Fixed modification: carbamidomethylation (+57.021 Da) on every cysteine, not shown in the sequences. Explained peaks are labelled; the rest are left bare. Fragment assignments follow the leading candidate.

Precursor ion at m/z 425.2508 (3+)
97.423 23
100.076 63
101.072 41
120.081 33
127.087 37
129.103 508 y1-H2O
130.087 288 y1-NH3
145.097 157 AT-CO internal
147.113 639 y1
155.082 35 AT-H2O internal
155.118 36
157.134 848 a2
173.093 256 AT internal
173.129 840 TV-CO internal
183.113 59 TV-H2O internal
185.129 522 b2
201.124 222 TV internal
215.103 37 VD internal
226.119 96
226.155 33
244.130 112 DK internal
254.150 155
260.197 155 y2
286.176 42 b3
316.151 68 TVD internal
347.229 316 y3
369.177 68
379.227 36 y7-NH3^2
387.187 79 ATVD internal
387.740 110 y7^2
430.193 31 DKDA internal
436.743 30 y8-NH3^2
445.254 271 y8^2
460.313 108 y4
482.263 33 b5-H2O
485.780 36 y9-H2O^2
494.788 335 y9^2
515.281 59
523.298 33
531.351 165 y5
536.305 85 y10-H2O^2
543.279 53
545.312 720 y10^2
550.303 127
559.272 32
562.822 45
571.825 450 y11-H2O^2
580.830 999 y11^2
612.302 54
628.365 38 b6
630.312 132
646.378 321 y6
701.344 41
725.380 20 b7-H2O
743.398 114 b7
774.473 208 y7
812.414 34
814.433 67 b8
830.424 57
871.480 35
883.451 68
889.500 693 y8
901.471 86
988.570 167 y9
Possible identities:
  IATVDKDAISIK, 99%
PTMs: none; Calculated mass: 1272.7289 Da; Precursor error: +1.3 ppm; Intensity explained: 88%; Cleavages seen: 11 of 11; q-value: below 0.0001; Protein: DUF945 family protein (GPY51_03915, A0A6L9JGS7); Position in protein: 444-455; Order not fixed by the main ion series: none

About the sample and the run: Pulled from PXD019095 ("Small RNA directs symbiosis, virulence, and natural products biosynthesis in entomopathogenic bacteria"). Species of origin: Photorhabdus laumondii. Cleaved with trypsin. The peptides were measured on Q Exactive.